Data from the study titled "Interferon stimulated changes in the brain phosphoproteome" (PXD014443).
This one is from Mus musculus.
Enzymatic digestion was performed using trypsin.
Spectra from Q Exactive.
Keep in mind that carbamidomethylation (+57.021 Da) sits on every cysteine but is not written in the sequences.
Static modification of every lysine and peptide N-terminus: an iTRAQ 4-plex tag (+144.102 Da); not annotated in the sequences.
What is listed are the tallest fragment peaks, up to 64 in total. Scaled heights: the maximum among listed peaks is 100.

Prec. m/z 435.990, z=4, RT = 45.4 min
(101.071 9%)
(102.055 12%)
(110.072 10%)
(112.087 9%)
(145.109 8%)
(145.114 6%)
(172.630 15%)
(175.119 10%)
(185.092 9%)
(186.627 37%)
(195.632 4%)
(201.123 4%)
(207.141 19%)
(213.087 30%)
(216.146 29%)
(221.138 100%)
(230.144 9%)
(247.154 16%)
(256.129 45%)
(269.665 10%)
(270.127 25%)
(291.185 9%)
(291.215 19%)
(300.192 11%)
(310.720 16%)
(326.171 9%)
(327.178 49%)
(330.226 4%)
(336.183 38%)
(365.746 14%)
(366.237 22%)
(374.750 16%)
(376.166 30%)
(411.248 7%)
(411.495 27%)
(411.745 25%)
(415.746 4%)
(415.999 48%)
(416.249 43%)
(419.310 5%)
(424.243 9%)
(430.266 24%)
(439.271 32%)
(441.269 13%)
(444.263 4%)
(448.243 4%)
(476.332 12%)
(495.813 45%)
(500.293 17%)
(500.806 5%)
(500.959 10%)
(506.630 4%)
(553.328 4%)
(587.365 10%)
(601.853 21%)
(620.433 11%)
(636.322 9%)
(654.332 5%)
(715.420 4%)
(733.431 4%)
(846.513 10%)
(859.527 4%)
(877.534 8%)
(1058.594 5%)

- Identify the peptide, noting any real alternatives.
  ARS(+79.97)PDIEQGKK
Probability: 99%

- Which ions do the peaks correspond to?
  b3-H3PO4++ (221.138), b5-H3PO4++ (327.178), y6++ (495.813), b2++ (186.627), y5++ (439.271), internal-PD (213.087), b5++ (376.166), b1+ (216.146), prec-H3PO4++++ (411.495), b3++ (270.127), prec-H3PO4++++ 13C (411.745), y5-H2O++ (430.266), y4-NH3++ (366.237), y8++ (601.853), y1+ (291.215), y4++ (374.750), y3++ (310.720), b3-H3PO4+ (441.269), imm. E (102.055), y3+ (620.433), b4-H3PO4++ (269.665), imm. R-NH3 (112.087), internal-PDI (326.171), internal-PD-CO (185.092), imm. Q (101.071), tag ion (145.109), y5+ (877.534), b7-H3PO4++ (448.243), internal-GK (330.226), y7++ (553.328), y5-H2O+ (859.527)

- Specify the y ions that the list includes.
  y1, y3, y4, y5, y6, y7 and y8.

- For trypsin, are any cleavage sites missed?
  2 missed: after R2 and K10.

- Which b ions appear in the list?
  b1, b2, b3 and b5.

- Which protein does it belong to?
  Lebercilin (Lca5, Q80ST9), residues 5 to 15.